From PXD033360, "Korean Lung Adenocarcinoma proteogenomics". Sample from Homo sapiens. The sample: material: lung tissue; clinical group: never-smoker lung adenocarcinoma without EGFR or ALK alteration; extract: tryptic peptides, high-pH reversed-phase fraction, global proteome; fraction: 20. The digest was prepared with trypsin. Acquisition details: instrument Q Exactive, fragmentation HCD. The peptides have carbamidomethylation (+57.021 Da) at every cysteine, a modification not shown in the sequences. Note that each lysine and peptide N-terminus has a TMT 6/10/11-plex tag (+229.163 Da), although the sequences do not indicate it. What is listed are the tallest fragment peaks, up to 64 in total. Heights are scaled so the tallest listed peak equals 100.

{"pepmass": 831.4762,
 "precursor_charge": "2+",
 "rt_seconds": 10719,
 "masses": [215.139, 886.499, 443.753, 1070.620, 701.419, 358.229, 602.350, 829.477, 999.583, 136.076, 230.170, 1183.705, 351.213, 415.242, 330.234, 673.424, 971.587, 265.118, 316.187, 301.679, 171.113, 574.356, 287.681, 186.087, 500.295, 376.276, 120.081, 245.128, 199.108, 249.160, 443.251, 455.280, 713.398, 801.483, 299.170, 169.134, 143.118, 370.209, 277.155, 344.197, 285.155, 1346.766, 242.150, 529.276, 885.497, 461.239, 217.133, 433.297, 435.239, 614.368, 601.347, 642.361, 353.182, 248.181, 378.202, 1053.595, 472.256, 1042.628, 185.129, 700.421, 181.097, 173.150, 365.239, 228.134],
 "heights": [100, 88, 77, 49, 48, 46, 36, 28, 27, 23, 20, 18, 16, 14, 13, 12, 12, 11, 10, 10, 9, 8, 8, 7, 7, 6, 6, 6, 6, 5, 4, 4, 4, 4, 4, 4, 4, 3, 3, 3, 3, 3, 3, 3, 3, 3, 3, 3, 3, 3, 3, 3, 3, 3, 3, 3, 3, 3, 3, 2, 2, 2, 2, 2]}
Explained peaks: y2 (215.139) | y3 (316.187) | b1 (358.229) | b2 (455.280) | b3 (602.350) | b4 (701.419) | b5 (829.477) | b6 (886.499) | b7 (999.583) | b8 (1070.620) | b9 (1183.705) | b10 (1346.766) | y4-H2O (461.239) | b8-NH3 (1053.595) | a1 (330.234) | a3 (574.356) | a4 (673.424) | a5 (801.483) | a7 (971.587) | a8 (1042.628) | internal-GL-CO (143.118) | internal-GL (171.113) | internal-TP-H2O (181.097) | internal-LA (185.129) | internal-QG (186.087) | internal-TP (199.108) | internal-PF-CO (217.133) | internal-VQ (228.134) | internal-GLA (242.150) | internal-PF (245.128) | internal-LY-CO (249.160) | internal-YT (265.118) | internal-LY (277.155) | internal-VQG (285.155) | internal-QGL (299.170) | internal-PFV (344.197) | internal-QGLA (370.209) | internal-LYT (378.202) | internal-PFVQ (472.256) | internal-PFVQG (529.276) | internal-PFVQGL (642.361) | imm. F (120.081) | imm. Y (136.076) | cleaved tag (230.170)
Matches:
1) QPFVQGLALYTPV - secure
Elemental formula: C77[13C]4H125N16[15N]O20 | Calculated monoisotopic mass: 1660.9391 Da | Matched intensity: 79% | Bonds covered: 11 of 12 | Specificity: one end was not made by the enzyme | Order not fixed by the main ion series: P12-V13